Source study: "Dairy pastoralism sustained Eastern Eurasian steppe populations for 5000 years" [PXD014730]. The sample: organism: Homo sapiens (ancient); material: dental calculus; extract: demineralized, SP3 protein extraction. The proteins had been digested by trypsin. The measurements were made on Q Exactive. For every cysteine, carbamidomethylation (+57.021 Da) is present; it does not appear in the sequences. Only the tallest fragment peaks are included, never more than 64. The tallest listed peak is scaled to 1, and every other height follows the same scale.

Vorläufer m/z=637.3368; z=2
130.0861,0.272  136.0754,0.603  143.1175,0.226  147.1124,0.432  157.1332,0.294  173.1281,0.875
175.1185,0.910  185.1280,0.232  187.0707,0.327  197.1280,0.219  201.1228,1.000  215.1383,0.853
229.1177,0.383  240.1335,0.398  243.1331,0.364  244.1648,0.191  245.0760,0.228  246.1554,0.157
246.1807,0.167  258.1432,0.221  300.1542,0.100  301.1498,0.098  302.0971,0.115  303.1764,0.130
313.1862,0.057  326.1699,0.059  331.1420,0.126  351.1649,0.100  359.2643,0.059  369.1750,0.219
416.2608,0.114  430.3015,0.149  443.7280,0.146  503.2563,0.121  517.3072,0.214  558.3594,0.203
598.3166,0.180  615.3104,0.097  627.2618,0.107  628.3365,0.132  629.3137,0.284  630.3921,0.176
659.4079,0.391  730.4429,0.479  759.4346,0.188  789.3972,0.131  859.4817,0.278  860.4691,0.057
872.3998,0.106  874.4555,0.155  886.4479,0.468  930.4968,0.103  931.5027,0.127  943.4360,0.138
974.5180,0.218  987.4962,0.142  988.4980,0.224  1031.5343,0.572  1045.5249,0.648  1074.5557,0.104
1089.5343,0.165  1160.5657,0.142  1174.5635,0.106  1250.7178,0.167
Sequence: LEGDEATGAAIVK, probability 99%
Molecular formula: C54H92N14O21; Share of listed intensity explained: 30%
Fragment matches:
130.0861,0.272[y1-NH3]  136.0754,0.603[n/a]  143.1175,0.226[n/a]  147.1124,0.432[y1]  157.1332,0.294[n/a]  173.1281,0.875[n/a]
175.1185,0.910[n/a]  185.1280,0.232[n/a]  187.0707,0.327[n/a]  197.1280,0.219[n/a]  201.1228,1.000[n/a]  215.1383,0.853[a2]
229.1177,0.383[n/a]  240.1335,0.398[n/a]  243.1331,0.364[b2]  244.1648,0.191[n/a]  245.0760,0.228[n/a]  246.1554,0.157[n/a]
246.1807,0.167[y2]  258.1432,0.221[n/a]  300.1542,0.100[b3]  301.1498,0.098[int. ATGA]  302.0971,0.115[int. EGD]  303.1764,0.130[n/a]
313.1862,0.057[int. GAAI]  326.1699,0.059[n/a]  331.1420,0.126[n/a]  351.1649,0.100[n/a]  359.2643,0.059[y3]  369.1750,0.219[n/a]
416.2608,0.114[n/a]  430.3015,0.149[y4]  443.7280,0.146[n/a]  503.2563,0.121[n/a]  517.3072,0.214[n/a]  558.3594,0.203[y6]
598.3166,0.180[n/a]  615.3104,0.097[n/a]  627.2618,0.107[n/a]  628.3365,0.132[n/a]  629.3137,0.284[n/a]  630.3921,0.176[n/a]
659.4079,0.391[y7]  730.4429,0.479[y8]  759.4346,0.188[n/a]  789.3972,0.131[n/a]  859.4817,0.278[y9]  860.4691,0.057[n/a]
872.3998,0.106[n/a]  874.4555,0.155[n/a]  886.4479,0.468[n/a]  930.4968,0.103[n/a]  931.5027,0.127[n/a]  943.4360,0.138[n/a]
974.5180,0.218[y10]  987.4962,0.142[n/a]  988.4980,0.224[n/a]  1031.5343,0.572[y11]  1045.5249,0.648[n/a]  1074.5557,0.104[n/a]
1089.5343,0.165[n/a]  1160.5657,0.142[y12]  1174.5635,0.106[n/a]  1250.7178,0.167[n/a]